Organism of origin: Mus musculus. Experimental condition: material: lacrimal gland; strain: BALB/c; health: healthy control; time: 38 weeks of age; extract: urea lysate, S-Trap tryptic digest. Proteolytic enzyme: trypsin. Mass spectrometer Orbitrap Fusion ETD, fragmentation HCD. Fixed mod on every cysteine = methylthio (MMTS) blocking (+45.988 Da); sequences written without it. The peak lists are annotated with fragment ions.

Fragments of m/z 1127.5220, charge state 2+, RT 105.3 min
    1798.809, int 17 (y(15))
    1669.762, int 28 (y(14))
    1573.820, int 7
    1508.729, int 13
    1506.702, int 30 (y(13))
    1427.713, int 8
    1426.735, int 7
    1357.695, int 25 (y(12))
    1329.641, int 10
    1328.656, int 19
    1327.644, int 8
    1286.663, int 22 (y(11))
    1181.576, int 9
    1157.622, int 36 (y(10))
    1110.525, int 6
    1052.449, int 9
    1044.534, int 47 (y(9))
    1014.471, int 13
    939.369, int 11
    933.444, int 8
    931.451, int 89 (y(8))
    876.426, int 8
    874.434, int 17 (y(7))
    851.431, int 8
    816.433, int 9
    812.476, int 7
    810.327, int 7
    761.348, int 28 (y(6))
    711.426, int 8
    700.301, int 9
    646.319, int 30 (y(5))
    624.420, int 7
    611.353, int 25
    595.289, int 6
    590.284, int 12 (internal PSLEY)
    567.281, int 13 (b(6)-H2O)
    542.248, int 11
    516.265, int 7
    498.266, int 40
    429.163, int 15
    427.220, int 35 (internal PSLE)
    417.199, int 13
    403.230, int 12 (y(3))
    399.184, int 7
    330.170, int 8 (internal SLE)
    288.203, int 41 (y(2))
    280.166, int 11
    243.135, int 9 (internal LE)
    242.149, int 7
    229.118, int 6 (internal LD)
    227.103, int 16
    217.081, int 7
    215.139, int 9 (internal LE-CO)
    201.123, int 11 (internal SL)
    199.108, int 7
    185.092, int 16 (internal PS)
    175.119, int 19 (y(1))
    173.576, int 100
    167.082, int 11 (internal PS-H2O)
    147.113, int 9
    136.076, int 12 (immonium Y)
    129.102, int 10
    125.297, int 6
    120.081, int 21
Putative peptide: SAPSLEYCAELLGLDQDDLR
Confidence in the match: high, 99%
Chemical formula: C95H152N24O35S2
Explained intensity: 53%
Protein's organism: Mus musculus
Stretches of unproven order: S1-L5, Q16-D17